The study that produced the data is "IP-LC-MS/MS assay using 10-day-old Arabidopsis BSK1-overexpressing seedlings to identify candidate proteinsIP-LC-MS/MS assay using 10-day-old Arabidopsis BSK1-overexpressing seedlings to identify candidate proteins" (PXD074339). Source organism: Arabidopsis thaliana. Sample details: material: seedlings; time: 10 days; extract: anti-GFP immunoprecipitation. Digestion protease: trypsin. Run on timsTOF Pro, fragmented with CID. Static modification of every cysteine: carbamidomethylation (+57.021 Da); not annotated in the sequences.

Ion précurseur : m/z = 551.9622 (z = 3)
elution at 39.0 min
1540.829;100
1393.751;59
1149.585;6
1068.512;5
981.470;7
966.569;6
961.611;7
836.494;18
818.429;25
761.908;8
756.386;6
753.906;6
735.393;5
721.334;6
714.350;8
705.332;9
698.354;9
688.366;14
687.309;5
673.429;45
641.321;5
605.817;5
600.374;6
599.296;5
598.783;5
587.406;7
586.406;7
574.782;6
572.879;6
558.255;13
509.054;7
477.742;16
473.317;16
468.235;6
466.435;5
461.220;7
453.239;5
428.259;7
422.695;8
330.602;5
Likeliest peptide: LFGKQDEYSLQVVK
Posterior probability: 0.90
Monoisotopic mass: 1652.8774 Da
Precursor mass error: -7.6 ppm
Matched intensity: 62%
Precursor neutral mass: 1652.865 Da
Residues the ladder does not order: G3-E7, Q11-K14
Identified fragments:
y(4): 473.317
y(5): 586.406
y(6): 673.429
y(7): 836.494
y(12): 1393.751
y(13): 1540.829
b(7): 818.429
b(8): 981.470
b(9): 1068.512
y(12)-H2O(2+): 688.366
y(13)-H2O(2+): 761.908
b(4)-H2O: 428.259